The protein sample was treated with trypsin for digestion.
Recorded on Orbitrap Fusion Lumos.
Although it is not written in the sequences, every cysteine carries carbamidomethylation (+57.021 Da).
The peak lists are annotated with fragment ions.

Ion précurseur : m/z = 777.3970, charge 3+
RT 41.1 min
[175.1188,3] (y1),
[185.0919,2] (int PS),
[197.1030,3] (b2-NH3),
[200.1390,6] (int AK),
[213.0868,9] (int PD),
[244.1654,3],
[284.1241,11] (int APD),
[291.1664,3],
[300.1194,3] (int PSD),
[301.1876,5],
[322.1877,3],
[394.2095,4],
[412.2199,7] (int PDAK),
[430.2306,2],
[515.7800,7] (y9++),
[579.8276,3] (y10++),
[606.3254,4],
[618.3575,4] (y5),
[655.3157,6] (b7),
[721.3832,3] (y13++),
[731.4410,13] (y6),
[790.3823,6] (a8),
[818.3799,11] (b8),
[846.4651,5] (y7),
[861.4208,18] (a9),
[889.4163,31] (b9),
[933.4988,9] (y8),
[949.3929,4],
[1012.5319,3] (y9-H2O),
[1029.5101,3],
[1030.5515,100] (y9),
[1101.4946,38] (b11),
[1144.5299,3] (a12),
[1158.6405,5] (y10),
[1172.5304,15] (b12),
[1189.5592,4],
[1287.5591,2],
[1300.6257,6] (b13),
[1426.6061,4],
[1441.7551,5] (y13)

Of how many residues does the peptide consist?
A total of 22 residues.

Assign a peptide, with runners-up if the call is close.
GRPEAGSYAPDAKPSDIQLTTR [99%]

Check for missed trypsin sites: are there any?
No, none.